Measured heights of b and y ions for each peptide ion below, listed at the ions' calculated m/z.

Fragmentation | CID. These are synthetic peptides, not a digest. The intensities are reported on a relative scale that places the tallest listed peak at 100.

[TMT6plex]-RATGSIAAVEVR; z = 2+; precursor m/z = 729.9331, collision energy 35
274.1874 ; intensité 49 y2
386.2713 ; intensité 10 b1
403.2299 ; intensité 2 y3
408.2505 ; intensité 1 b6²⁺
443.7690 ; intensité 5 b7²⁺
457.3084 ; intensité 2 b2
479.2876 ; intensité 20 b8²⁺
501.7826 ; intensité 2 y10²⁺
502.2984 ; intensité 2 y4
528.8218 ; intensité 15 b9²⁺
558.3561 ; intensité 2 b3
573.3355 ; intensité 4 y5
593.3431 ; intensité 53 b10²⁺
615.3776 ; intensité 3 b4
642.8773 ; intensité 30 b11²⁺
644.3726 ; intensité 8 y6
702.4096 ; intensité 3 b5
757.4567 ; intensité 2 y7
815.4937 ; intensité 3 b6
844.4887 ; intensité 2 y8
886.5308 ; intensité 7 b7
901.5101 ; intensité 6 y9
957.5679 ; intensité 11 b8
1002.5579 ; intensité 9 y10
1056.6364 ; intensité 12 b9
1073.5950 ; intensité 35 y11
1185.6790 ; intensité 100 b10
1284.7473 ; intensité 19 b11

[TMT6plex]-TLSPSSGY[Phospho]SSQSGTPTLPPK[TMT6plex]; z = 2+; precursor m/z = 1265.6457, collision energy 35
376.2757 ; intensité 19 y1
444.3019 ; intensité 3 b2
473.3285 ; intensité 7 y2
531.3340 ; intensité 8 b3
570.3813 ; intensité 100 y3
628.3867 ; intensité 2 b4
683.4653 ; intensité 9 y4
715.4188 ; intensité 3 b5
784.5130 ; intensité 2 y5
802.4508 ; intensité 4 b6
859.4723 ; intensité 2 b7
864.9240 ; intensité 1 y14²⁺
881.5658 ; intensité 36 y6
908.4400 ; intensité 1 y15²⁺
951.9560 ; intensité 1 y16²⁺
982.6135 ; intensité 3 y7
1000.4824 ; intensité 2 y17²⁺
1039.6349 ; intensité 4 y8
1100.5404 ; intensité 2 y19²⁺
1102.5020 ; intensité 4 b8
1126.6670 ; intensité 6 y9
1189.5339 ; intensité 3 b9
1341.7576 ; intensité 2 y11
1404.6245 ; intensité 4 b11
1428.7896 ; intensité 2 y12
1491.6566 ; intensité 2 b12
1548.6781 ; intensité 2 b13
1649.7257 ; intensité 6 b14
1728.8407 ; intensité 3 y14
1746.7784 ; intensité 1 b15
1815.8727 ; intensité 1 y15
1847.8262 ; intensité 1 b16
1902.9048 ; intensité 2 y16
1960.9103 ; intensité 26 b17
1999.9575 ; intensité 5 y17

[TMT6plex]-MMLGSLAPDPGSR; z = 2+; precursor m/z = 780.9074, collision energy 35
361.2107 ; intensité 2 b1
416.2252 ; intensité 93 y4
492.2512 ; intensité 3 b2
605.3353 ; intensité 4 b3
628.3049 ; intensité 2 y6
662.3567 ; intensité 2 b4
699.3420 ; intensité 2 y7
749.3887 ; intensité 6 b5
862.4728 ; intensité 9 b6
933.5099 ; intensité 21 b7
956.4796 ; intensité 3 y10
1069.5636 ; intensité 2 y11
1145.5896 ; intensité 100 b9
1200.6041 ; intensité 2 y12

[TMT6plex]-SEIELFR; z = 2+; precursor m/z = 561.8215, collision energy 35
175.1190 ; intensité 15 y1
317.2022 ; intensité 7 b1
322.1874 ; intensité 4 y2
435.2714 ; intensité 59 y3
446.2448 ; intensité 40 b2
564.3140 ; intensité 2 y4
677.3981 ; intensité 26 y5
688.3715 ; intensité 100 b4
801.4556 ; intensité 62 b5
806.4407 ; intensité 8 y6
948.5240 ; intensité 29 b6

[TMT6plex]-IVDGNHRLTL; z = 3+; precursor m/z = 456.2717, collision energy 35
132.1019 ; intensité 1 y1
233.1496 ; intensité 7 y2
320.2005 ; intensité 20 y5²⁺
343.2543 ; intensité 6 b1
346.2336 ; intensité 1 y3
377.2219 ; intensité 5 y6²⁺
405.7327 ; intensité 84 y7²⁺
433.2401 ; intensité 7 b6²⁺
442.3227 ; intensité 9 b2
502.3347 ; intensité 21 y4
511.2906 ; intensité 15 b7²⁺
512.7803 ; intensité 1 y9²⁺
557.3496 ; intensité 100 b3
567.8327 ; intensité 21 b8²⁺
614.3711 ; intensité 9 b4
618.3565 ; intensité 28 b9²⁺
639.3937 ; intensité 12 y5
728.4140 ; intensité 10 b5

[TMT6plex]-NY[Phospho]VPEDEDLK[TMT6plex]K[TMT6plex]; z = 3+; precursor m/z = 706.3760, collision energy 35
344.2131 ; intensité 6 b1
367.2704 ; intensité 4 y2²⁺
376.2757 ; intensité 18 y1
423.8125 ; intensité 100 y3²⁺
481.3260 ; intensité 18 y4²⁺
545.8472 ; intensité 95 y5²⁺
587.2428 ; intensité 9 b2
603.3607 ; intensité 30 y6²⁺
667.8820 ; intensité 14 y7²⁺
686.3112 ; intensité 30 b3
716.4084 ; intensité 19 y8²⁺
733.5336 ; intensité 3 y2
765.9426 ; intensité 13 y9²⁺
846.6177 ; intensité 3 y3
871.4261 ; intensité 8 b10²⁺
887.4575 ; intensité 9 y10²⁺
912.4066 ; intensité 13 b5
961.6447 ; intensité 3 y4
1027.4335 ; intensité 43 b6
1090.6873 ; intensité 2 y5
1156.4761 ; intensité 4 b7
1271.5031 ; intensité 19 b8
1431.8096 ; intensité 3 y8

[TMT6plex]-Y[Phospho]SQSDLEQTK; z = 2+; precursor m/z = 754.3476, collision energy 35
248.1605 ; intensité 10 y2
367.1900 ; intensité 1 y6²⁺
376.2191 ; intensité 35 y3
410.7060 ; intensité 3 y7²⁺
473.1999 ; intensité 14 b1
505.2617 ; intensité 21 y4
518.2513 ; intensité 3 y9²⁺
560.2319 ; intensité 8 b2
618.3457 ; intensité 59 y5
688.2905 ; intensité 40 b3
733.3727 ; intensité 27 y6
775.3225 ; intensité 8 b4
820.4047 ; intensité 8 y7
890.3494 ; intensité 100 b5
948.4633 ; intensité 2 y8
1003.4335 ; intensité 32 b6
1035.4952 ; intensité 7 y9
1132.4761 ; intensité 63 b7
1260.5347 ; intensité 25 b8
1361.5824 ; intensité 3 b9

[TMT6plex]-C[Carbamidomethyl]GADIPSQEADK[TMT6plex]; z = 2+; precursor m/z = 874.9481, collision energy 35
376.2757 ; intensité 31 y1
390.2009 ; intensité 5 b1
447.2223 ; intensité 3 b2
491.3027 ; intensité 4 y2
518.2595 ; intensité 5 b3
562.3398 ; intensité 7 y3
633.2864 ; intensité 100 b4
691.3824 ; intensité 4 y4
746.3704 ; intensité 37 b5
819.4410 ; intensité 2 y5
843.4232 ; intensité 6 b6
906.4730 ; intensité 5 y6
930.4553 ; intensité 1 b7
1003.5258 ; intensité 64 y7
1058.5138 ; intensité 3 b8
1116.6099 ; intensité 45 y8
1187.5564 ; intensité 7 b9
1231.6367 ; intensité 5 y9
1258.5935 ; intensité 2 b10
1302.6738 ; intensité 1 y10
1359.6953 ; intensité 5 y11
1373.6205 ; intensité 23 b11

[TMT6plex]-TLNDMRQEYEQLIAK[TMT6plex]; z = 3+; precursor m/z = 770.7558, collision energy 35
331.2179 ; intensité 2 b1
376.2757 ; intensité 9 y1
444.3019 ; intensité 2 b2
447.3128 ; intensité 10 y2
480.7603 ; intensité 2 b6²⁺
544.7896 ; intensité 2 b7²⁺
558.3448 ; intensité 2 b3
560.3969 ; intensité 8 y3
609.3109 ; intensité 5 b8²⁺
673.4810 ; intensité 45 y4
675.8770 ; intensité 5 y9²⁺
690.8426 ; intensité 2 b9²⁺
755.3639 ; intensité 12 b10²⁺
801.5396 ; intensité 5 y5
804.4123 ; intensité 2 b5
819.3932 ; intensité 100 b11²⁺
875.9352 ; intensité 13 b12²⁺
876.9612 ; intensité 4 y12²⁺
930.5822 ; intensité 2 y6
932.4772 ; intensité 8 b13²⁺
933.9827 ; intensité 2 y13²⁺
967.9958 ; intensité 3 b14²⁺
990.5247 ; intensité 5 y14²⁺
1093.6455 ; intensité 4 y7

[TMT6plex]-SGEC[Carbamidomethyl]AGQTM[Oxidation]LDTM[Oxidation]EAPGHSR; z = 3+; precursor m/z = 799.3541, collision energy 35
262.1510 ; intensité 4 y2
277.1457 ; intensité 2 y5²⁺
399.2099 ; intensité 4 y3
450.7032 ; intensité 2 y8²⁺
456.2314 ; intensité 4 y4
501.2271 ; intensité 22 y9²⁺
503.2663 ; intensité 6 b3
553.2841 ; intensité 100 y5
558.7405 ; intensité 4 y10²⁺
615.2826 ; intensité 4 y11²⁺
624.3212 ; intensité 24 y6
663.2969 ; intensité 8 b4
688.8003 ; intensité 8 y12²⁺
734.3340 ; intensité 18 b5
739.3242 ; intensité 12 y13²⁺
753.3638 ; intensité 16 y7
791.3555 ; intensité 6 b6
831.8641 ; intensité 2 y15²⁺
900.3992 ; intensité 8 y8
919.4141 ; intensité 30 b7
1001.4469 ; intensité 10 y9
1020.4618 ; intensité 10 b8
1067.9557 ; intensité 14 b18²⁺
1111.4717 ; intensité 6 b19²⁺
1116.4739 ; intensité 14 y10
1167.4972 ; intensité 12 b9
1229.5579 ; intensité 4 y11
1280.5813 ; intensité 12 b10
1395.6082 ; intensité 14 b11
1496.6559 ; intensité 4 b12

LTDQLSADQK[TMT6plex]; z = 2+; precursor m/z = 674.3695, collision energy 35
215.1390 ; intensité 1 b2
330.1660 ; intensité 2 b3
376.2757 ; intensité 32 y1
389.2188 ; intensité 2 y5²⁺
445.7609 ; intensité 3 y6²⁺
458.2245 ; intensité 13 b4
504.3343 ; intensité 29 y2
509.7902 ; intensité 13 y7²⁺
567.3036 ; intensité 20 y8²⁺
571.3086 ; intensité 29 b5
617.8275 ; intensité 7 y9²⁺
619.3613 ; intensité 50 y3
658.3406 ; intensité 22 b6
690.3984 ; intensité 34 y4
729.3777 ; intensité 10 b7
777.4304 ; intensité 100 y5
844.4047 ; intensité 13 b8
890.5145 ; intensité 23 y6
972.4633 ; intensité 11 b9
1018.5731 ; intensité 3 y7
1133.6000 ; intensité 2 y8

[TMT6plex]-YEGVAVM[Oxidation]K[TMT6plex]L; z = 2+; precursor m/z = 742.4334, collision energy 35
393.2336 ; intensité 11 b1
481.7990 ; intensité 2 y7²⁺
489.3598 ; intensité 12 y2
522.2761 ; intensité 29 b2
546.3203 ; intensité 2 y8²⁺
579.2976 ; intensité 15 b3
636.3952 ; intensité 12 y3
676.8860 ; intensité 38 b8²⁺
678.3660 ; intensité 100 b4
735.4636 ; intensité 15 y4
749.4031 ; intensité 12 b5
806.5007 ; intensité 14 y5
848.4716 ; intensité 23 b6
905.5692 ; intensité 4 y6
962.5906 ; intensité 22 y7
995.5070 ; intensité 7 b7
1091.6332 ; intensité 15 y8